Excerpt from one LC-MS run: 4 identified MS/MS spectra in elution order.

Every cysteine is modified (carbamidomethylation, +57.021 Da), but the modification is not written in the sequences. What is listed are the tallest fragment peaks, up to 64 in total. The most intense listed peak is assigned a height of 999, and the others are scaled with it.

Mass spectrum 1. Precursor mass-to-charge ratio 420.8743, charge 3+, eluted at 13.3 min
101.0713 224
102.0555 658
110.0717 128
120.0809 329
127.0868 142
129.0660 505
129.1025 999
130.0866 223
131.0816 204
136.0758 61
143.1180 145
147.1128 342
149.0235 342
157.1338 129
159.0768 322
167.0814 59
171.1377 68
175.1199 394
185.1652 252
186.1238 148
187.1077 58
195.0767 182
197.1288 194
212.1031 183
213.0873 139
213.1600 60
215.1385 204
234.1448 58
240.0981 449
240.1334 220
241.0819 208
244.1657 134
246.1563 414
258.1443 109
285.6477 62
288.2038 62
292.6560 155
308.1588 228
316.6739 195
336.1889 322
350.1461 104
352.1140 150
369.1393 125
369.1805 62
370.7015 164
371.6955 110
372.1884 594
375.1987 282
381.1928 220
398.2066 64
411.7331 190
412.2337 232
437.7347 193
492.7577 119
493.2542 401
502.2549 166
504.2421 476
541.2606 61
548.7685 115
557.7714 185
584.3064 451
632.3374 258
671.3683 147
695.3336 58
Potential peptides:
1) EQELQ(deam)KEEAR | 0.99
PTMs: deamidation on Q5
Fragment assignments:
ion	m/z
y(1)	175.1199
y(2)	246.1563
y(3)	375.1987
y(4)	504.2421
y(5)	632.3374
y(5)++	316.6739
y(6)++	381.1928
y(7)++	437.7347
y(8)++	502.2549
y(5)-NH3++	308.1588
y(6)-H2O++	372.1884
y(8)-H2O++	493.2542
y(9)-NH3++	557.7714
b(2)-H2O	240.0981
b(2)-NH3	241.0819
b(3)-H2O	369.1393
a(1)	102.0555
imm Q	101.0713

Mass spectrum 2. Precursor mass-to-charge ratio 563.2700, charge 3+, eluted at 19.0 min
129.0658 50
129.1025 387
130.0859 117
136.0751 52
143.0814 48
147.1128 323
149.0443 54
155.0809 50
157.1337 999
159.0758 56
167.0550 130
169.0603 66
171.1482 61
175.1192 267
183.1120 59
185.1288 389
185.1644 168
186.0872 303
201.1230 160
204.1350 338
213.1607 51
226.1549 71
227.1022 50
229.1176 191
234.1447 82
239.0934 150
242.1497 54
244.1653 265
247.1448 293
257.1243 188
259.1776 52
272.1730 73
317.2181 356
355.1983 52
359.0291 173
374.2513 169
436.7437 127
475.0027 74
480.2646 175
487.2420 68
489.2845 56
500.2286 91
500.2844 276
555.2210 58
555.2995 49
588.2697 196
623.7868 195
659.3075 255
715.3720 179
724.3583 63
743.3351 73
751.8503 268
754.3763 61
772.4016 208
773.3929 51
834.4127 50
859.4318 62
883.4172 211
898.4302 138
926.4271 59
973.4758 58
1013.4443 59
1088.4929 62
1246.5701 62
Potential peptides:
1) ALGQAASDNSGPEDAKR picked at isotope +1 | 0.85
2) something else | 0.15
PTMs: none
Fragment assignments:
ion	m/z
y(1)	175.1192
y(3)	374.2513
y(4)	489.2845
y(6)	715.3720
y(7)	772.4016
y(8)	859.4318
y(9)	973.4758
y(9)++	487.2420
y(10)	1088.4929
y(11)++	588.2697
y(12)	1246.5701
y(12)++	623.7868
y(13)++	659.3075
y(15)++	751.8503
b(2)	185.1288
b(3)	242.1497
y(7)-H2O	754.3763
y(15)-NH3++	743.3351
a(2)	157.1337
internal GQA	257.1243

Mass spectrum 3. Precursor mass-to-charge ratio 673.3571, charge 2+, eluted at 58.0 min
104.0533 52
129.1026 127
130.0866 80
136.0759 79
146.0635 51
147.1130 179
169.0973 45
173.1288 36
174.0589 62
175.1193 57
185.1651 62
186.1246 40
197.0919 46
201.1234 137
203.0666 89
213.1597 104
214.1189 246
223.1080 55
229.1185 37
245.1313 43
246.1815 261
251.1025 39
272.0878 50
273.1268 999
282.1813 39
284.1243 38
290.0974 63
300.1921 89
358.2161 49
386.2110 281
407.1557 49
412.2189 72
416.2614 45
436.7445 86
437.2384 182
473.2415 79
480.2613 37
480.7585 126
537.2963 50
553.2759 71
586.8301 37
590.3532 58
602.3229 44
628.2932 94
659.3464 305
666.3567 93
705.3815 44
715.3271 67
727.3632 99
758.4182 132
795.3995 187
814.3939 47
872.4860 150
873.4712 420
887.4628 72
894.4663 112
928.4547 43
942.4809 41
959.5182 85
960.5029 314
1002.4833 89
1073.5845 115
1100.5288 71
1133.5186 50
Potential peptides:
1) (carb)-MVLSPADKTNVK | 0.90
PTMs: carbamylation on the N-terminus
Fragment assignments:
ion	m/z
y(1)	147.1130
y(2)	246.1815
y(8)	872.4860
y(8)++	436.7445
y(9)	959.5182
y(9)++	480.2613
y(1)-H2O	129.1026
y(1)-NH3	130.0866
y(9)-NH3	942.4809
b(5)-H2O	553.2759
imm M	104.0533

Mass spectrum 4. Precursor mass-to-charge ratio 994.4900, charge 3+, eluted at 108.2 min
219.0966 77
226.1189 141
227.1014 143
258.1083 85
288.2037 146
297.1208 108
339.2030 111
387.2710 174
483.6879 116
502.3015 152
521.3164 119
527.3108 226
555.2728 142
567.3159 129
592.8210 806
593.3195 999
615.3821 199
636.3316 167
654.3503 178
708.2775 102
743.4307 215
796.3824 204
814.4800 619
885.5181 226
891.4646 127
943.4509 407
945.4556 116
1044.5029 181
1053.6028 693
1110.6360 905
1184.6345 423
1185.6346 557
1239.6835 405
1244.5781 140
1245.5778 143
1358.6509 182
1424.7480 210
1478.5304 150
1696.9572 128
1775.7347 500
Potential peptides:
1) ESPGALVETSAGEEAQGQEGPAAAQLDVLR picked at isotope +1 | 0.90
PTMs: none
Fragment assignments:
ion	m/z
y(2)	288.2037
y(3)	387.2710
y(4)	502.3015
y(5)	615.3821
y(6)	743.4307
y(7)	814.4800
y(8)	885.5181
y(10)	1053.6028
y(10)++	527.3108
y(11)	1110.6360
y(12)	1239.6835
y(14)	1424.7480
b(6)	555.2728
b(7)	654.3503
b(7)-H2O	636.3316
internal PGA	226.1189
internal QE	258.1083
internal PGAL	339.2030
internal PGALVE	567.3159

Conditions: Sample organism: Homo sapiens. Conditions of this sample: material: erythroid cells differentiated from umbilical cord blood; fraction: SCX fraction 2; method: label-free, Q Exactive. Peptides were produced with trypsin as the protease. Fragmentation = HCD.